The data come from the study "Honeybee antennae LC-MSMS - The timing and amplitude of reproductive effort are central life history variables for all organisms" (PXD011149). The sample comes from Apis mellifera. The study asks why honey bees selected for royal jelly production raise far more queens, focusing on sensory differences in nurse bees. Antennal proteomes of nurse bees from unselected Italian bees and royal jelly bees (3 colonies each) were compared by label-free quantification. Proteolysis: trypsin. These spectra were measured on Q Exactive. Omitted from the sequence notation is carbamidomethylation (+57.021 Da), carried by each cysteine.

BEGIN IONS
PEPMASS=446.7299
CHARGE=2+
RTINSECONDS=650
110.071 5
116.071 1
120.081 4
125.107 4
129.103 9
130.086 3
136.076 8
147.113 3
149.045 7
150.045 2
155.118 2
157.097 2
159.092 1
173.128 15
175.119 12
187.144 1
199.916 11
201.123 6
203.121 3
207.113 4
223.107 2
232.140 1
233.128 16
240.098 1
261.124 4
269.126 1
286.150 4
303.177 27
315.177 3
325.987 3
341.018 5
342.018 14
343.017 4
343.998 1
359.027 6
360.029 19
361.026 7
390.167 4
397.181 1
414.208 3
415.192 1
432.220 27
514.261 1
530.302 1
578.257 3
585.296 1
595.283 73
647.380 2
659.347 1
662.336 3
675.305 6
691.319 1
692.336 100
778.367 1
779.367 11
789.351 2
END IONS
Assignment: LSPYEQR
Reliability: almost certain, 99%
Other candidates: none
Modified residues: none
Chemical formula: C39H61N11O13
Calculated mass: 891.4450 Da
Source protein: Cytochrome b-c1 complex subunit 8 (726747, A0A7M7G0C0)
Organism: Apis mellifera
Observed mass: 891.445 Da
Stretches of unproven order: none
Fragment assignments: 136.076: immonium Y | 173.128: a2 | 175.119: y1 | 201.123: b2 | 233.128: int. PY-CO | 261.124: int. PY | 286.150: y2-NH3 | 303.177: y2 | 390.167: int. PYE | 414.208: y3-H2O | 415.192: y3-NH3 | 432.220: y3 | 578.257: y4-NH3 | 595.283: y4 | 675.305: y5-NH3 | 692.336: y5 | 779.367: y6